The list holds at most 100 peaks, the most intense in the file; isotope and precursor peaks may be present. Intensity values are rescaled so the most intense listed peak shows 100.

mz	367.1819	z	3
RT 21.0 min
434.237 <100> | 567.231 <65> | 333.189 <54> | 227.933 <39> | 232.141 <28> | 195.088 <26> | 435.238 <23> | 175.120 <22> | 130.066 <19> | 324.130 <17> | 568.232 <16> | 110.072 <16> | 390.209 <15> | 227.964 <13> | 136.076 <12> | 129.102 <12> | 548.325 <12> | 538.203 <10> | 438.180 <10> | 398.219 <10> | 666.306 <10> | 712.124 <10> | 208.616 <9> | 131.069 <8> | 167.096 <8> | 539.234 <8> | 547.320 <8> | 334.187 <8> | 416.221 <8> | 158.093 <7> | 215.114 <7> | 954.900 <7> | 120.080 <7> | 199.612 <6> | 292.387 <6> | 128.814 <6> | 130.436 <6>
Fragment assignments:
m/z 175.120: y1 +R
m/z 232.141: y2 +G
m/z 333.189: y3 +T
m/z 167.096: y3 2+
m/z 434.237: y4 +T
m/z 195.088: b2 +GH
m/z 324.130: b3 +E
m/z 567.231: b5 +WG
m/z 666.306: b6 +V
m/z 158.093: y1-NH3
m/z 215.114: y2-NH3
m/z 416.221: y4-H2O
m/z 208.616: y4-H2O 2+
m/z 539.234: a5
m/z 110.072: H immonium
m/z 435.238: y4 13C
m/z 568.232: b5 13C
Top candidate: GHEWGVTTGR
Posterior probability: 99%
Modified residues: none
Calculated mass: 1098.5207 Da
Matched intensity: 66%
Backbone bonds with an ion: 7 of 9
Precursor neutral mass: 1098.524 Da

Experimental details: The study covers Mus musculus and Heterocephalus glaber. Conditions of this sample: extract: in-gel tryptic digest. Digestion of the proteins employed trypsin. Precursors were fragmented using HCD; instrument: Orbitrap Exploris 480.